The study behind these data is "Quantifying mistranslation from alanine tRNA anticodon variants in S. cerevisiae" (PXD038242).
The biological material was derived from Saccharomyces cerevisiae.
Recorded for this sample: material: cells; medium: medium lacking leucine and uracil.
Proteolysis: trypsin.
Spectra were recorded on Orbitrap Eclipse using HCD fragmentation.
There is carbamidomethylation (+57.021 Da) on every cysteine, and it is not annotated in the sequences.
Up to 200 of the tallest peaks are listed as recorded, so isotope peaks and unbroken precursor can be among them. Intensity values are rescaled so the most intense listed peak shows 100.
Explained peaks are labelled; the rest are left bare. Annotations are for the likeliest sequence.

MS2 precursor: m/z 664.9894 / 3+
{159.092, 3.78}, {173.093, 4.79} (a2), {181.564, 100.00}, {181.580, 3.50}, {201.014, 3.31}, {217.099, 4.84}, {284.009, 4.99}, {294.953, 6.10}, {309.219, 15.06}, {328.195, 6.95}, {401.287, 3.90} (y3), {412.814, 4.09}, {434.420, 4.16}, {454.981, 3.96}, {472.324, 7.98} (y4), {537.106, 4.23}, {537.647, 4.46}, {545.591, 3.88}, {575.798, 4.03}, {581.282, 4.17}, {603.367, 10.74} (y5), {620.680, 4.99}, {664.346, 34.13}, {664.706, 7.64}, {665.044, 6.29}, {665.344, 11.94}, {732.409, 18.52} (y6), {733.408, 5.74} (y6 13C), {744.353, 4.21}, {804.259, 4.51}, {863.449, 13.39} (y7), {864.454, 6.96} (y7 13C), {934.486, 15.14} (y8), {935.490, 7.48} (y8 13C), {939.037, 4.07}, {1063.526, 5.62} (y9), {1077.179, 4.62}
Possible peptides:
1. AEMDIDAALEAMEMALLR (90%)
Modifications: none; Share of listed intensity explained: 28%; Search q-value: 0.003; Residues the ladder does not order: A1-L9, L16-R18